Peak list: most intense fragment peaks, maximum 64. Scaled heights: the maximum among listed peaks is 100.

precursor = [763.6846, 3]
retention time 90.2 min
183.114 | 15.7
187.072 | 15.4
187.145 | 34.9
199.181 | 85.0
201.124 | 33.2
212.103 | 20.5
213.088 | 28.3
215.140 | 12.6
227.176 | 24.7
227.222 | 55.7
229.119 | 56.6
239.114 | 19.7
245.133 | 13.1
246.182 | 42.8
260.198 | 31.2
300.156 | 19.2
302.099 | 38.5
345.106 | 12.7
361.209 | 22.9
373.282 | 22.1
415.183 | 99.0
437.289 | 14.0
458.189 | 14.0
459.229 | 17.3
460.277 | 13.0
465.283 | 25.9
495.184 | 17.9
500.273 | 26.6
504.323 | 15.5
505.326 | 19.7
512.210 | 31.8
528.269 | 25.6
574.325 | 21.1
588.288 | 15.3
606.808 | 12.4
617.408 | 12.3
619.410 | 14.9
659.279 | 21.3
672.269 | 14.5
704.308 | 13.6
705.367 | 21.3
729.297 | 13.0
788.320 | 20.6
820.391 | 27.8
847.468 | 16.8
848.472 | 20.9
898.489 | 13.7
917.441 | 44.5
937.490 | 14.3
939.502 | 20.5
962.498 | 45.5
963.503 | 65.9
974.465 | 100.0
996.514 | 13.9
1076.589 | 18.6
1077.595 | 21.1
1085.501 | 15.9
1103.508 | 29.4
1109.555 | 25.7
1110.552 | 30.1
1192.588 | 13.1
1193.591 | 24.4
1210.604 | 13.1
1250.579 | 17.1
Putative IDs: {"LDADIPDAGGNFEGPDMNVDVK": "confident, 99%"}
PTMs: none; Molecular formula: C97H149N25O37S; Theoretical neutral mass: 2288.0267 Da; Bond coverage: 14 of 21; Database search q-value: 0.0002; From protein: AHNAK nucleoprotein (ahnak, F1QZ50); Species: Danio rerio; Observed mass: 2288.032 Da; Residues whose order the peaks leave open: L1-D2, P6-N11, V21-K22
Peak labels:
ion	m/z
a(2)	201.124
b(2)	229.119
y(2)	246.182
b(3)	300.156
int. DAD	302.099
y(3)	361.209
b(4)	415.183
y(8)^2	459.229
y(4)	460.277
a(5)	500.273
int. PDAGGN	512.210
b(5)	528.269
y(5)	574.325
int. PDMNVD	672.269
y(6)	705.367
y(7)	820.391
y(8)	917.441
y(9)	974.465
y(10)-H2O	1085.501
y(10)	1103.508
y(11)	1250.579

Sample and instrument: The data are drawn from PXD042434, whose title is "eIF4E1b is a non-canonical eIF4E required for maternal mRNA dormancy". Sample origin: Danio rerio. Digested with trypsin. Ion dissociation was performed by HCD.